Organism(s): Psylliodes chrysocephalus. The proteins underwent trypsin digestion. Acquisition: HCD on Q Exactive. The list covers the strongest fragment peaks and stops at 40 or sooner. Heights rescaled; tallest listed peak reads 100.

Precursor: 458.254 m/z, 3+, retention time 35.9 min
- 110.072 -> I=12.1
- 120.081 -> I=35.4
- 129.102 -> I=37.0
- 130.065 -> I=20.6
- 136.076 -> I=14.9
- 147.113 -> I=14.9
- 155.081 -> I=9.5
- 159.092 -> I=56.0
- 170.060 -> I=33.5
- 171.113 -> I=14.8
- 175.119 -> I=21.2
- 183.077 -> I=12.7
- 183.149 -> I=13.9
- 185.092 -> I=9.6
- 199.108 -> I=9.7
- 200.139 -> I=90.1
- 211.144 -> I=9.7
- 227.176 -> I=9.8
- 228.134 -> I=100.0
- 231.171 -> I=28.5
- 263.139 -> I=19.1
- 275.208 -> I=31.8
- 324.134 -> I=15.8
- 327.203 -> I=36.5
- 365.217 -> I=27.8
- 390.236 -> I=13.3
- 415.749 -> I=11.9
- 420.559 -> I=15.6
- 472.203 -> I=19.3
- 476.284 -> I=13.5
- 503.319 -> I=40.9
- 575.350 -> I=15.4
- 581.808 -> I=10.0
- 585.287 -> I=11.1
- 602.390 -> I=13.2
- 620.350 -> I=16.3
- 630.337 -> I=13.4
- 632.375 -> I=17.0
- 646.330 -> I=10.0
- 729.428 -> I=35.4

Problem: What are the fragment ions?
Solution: [(129.102, "y1-H2O"), (147.113, "y1"), (159.092, "imm(W)"), (183.149, "a2"), (211.144, "b2"), (275.208, "y2"), (390.236, "y3"), (420.559, "y11(3+)"), (472.203, "internal PTSAD"), (503.319, "y4"), (581.808, "y10(2+)"), (585.287, "b6"), (602.390, "y5"), (630.337, "y11(2+)")]

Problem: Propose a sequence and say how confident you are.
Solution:
#1 LPTSADWVLDKK, probability 99%